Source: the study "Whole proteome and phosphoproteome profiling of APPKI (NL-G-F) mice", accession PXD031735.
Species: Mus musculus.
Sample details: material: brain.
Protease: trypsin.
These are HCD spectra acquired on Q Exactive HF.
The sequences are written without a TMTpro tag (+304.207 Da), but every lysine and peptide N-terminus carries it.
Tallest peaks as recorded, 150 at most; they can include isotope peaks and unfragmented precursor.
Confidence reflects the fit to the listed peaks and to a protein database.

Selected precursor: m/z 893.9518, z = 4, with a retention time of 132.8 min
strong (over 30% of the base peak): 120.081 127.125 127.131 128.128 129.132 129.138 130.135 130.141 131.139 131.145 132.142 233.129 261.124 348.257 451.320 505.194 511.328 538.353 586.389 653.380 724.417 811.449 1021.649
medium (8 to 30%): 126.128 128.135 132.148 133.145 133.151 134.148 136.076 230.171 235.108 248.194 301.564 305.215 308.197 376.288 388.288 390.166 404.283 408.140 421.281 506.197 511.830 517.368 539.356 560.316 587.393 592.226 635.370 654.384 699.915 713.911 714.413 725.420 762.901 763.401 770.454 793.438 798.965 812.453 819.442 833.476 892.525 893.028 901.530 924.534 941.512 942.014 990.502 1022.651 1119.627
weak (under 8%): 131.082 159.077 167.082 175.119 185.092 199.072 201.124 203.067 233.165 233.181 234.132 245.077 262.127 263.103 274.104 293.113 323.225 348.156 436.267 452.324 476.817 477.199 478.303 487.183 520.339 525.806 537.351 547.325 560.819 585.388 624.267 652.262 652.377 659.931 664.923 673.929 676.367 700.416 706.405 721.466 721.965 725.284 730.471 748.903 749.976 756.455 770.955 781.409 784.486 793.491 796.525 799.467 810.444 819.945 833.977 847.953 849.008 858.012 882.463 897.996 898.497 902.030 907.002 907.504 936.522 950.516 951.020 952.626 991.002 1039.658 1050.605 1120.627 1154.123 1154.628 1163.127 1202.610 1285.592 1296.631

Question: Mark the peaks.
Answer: 451.320 y1, 538.353 y2, 653.380 y3, 724.417 y4, 811.449 y5, 924.534 y6, 404.283 b1, 517.368 b2, 1050.605 b6, 525.806 b6²⁺, 762.901 b10²⁺, 819.442 b11²⁺, 847.953 b12²⁺, 520.339 y2-H2O, 635.370 y3-H2O, 706.405 y4-H2O, 793.438 y5-H2O, 586.389 b3-H3PO4, 796.525 b5-H3PO4, 952.626 b6-H3PO4, 476.817 b6-H3PO4²⁺, 1119.627 b7-H3PO4, 560.316 b7-H3PO4²⁺, 713.911 b10-H3PO4²⁺, 770.454 b11-H3PO4²⁺, 810.444 b11-H2O²⁺, 798.965 b12-H3PO4²⁺, 882.463 b13-H2O²⁺, 907.002 b14-H3PO4²⁺, 950.516 b15-H3PO4²⁺, 990.502 b15-H2O²⁺, 1202.610 b19-H3PO4²⁺, 376.288 a1, 131.082 internal SA-CO, 159.077 internal SA, 167.082 internal SP-H2O, 185.092 internal SP, 201.124 internal LS, 203.067 internal DS, 233.129 internal PY-CO, 235.108 internal DF-CO, 245.077 internal ED, 261.124 internal PY, 263.103 internal DF, 274.104 internal GSE, 293.113 internal YE, 308.197 internal PPL, 348.156 internal SPY, 390.166 internal PYE, 408.140 internal YED, 421.281 internal PPLL, 477.199 internal ESPY, 478.303 internal PPLLG, 505.194 internal PYED, 652.262 internal PYEDF, 120.081 immonium F, 136.076 immonium Y, 305.215 cleaved tag, 126.128 reporter, 127.125 reporter, 127.131 reporter, 128.128 reporter, 128.135 reporter, 129.132 reporter, 129.138 reporter, 130.135 reporter, 130.141 reporter, 131.139 reporter, 131.145 reporter, 132.142 reporter, 132.148 reporter, 133.145 reporter, 133.151 reporter, 134.148 reporter, 234.132 internal PY-CO isotope, 262.127 internal PY isotope, 452.324 y1 isotope, 506.197 internal PYED isotope, 539.356 y2 isotope, 560.819 b7-H3PO4²⁺ isotope, 587.393 b3-H3PO4 isotope, 654.384 y3 isotope, 714.413 b10-H3PO4²⁺ isotope, 725.420 y4 isotope, 763.401 b10²⁺ isotope, 770.955 b11-H3PO4²⁺ isotope, 799.467 b12-H3PO4²⁺ isotope, 812.453 y5 isotope, 819.945 b11²⁺ isotope, 907.504 b14-H3PO4²⁺ isotope, 951.020 b15-H3PO4²⁺ isotope, 991.002 b15-H2O²⁺ isotope, 1120.627 b7-H3PO4 isotope

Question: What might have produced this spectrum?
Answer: VLS[+79.9663]PLRS[+79.9663]PPLLGSESPYEDFLSADSK
Probability correct: 0.99